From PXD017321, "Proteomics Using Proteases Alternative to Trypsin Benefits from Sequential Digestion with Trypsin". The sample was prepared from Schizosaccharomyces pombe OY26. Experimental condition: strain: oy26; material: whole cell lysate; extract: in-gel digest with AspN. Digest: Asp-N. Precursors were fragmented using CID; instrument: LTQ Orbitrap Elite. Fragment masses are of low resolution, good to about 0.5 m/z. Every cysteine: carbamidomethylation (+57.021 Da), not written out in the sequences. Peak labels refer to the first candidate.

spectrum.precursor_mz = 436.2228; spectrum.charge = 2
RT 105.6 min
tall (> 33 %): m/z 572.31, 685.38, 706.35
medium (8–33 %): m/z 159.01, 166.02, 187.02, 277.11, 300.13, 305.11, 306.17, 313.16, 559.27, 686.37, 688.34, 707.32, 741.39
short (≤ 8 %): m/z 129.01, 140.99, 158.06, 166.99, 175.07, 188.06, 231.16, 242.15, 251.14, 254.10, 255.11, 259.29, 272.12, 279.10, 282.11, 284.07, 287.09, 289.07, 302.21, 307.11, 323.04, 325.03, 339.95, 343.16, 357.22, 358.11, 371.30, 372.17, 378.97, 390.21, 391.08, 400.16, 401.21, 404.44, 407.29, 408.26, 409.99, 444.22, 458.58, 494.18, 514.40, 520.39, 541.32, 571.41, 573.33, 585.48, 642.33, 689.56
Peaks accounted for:
166.02  y1
313.16  y2
444.22  y3
572.31  y4
685.38  y5
343.16  y5++
187.02  b2
300.13  b3
559.27  b5
706.35  b6
541.32  b5-H2O
688.34  b6-H2O
159.01  a2
272.12  a3
573.33  y4 isotope
686.37  y5 isotope
707.32  b6 isotope
Match: DALKMFF
Conf.: 99%
PTMs: none | Calculated mass: 870.4310 Da | Matched intensity: 74% | Protein: Fatty acid synthase subunit alpha (fas2, Q10289) | Protein positions: 408-414 | Protein's organism: Schizosaccharomyces pombe | Observed mass: 870.431 Da | Order taken from the database: D1-A2